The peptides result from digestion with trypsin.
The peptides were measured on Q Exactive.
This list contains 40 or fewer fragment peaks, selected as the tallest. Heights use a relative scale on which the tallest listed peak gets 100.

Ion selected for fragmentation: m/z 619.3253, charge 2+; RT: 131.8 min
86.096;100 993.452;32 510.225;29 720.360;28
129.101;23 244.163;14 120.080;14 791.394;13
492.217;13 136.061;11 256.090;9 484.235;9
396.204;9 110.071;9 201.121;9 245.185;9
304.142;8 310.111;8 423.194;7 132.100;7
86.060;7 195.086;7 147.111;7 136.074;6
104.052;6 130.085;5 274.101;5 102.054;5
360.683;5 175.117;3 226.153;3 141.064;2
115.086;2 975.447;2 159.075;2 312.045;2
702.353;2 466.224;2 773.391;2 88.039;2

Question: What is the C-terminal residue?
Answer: It is leucine or isoleucine (L/I).

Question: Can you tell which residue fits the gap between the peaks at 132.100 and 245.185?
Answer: Taking the difference yields 113.085, in agreement with leucine or isoleucine (L/I), residue mass 113.084.

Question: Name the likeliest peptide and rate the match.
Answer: GHDLSPLASDIL
Match probability: 99%

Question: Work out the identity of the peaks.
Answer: 86.096 L/I immonium | 993.452 b10 | 510.225 b5 | 720.360 b7 | 791.394 b8 | 492.217 b5-18 | 256.090 int(ASD-18) | 484.235 int(PLASD) | 396.204 b8^2 | 110.071 H immonium | 201.121 int(LS) | 245.185 y2 | 304.142 b6^2 | 310.111 b3 | 423.194 b4 | 132.100 y1 | 195.086 b2 | 274.101 int(ASD) | 360.683 b7^2 | 141.064 int(AS-18) | 975.447 b10-18 | 159.075 int(AS) | 702.353 b7-18 | 773.391 b8-18 | 88.039 D immonium

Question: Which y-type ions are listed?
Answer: y1 and y2.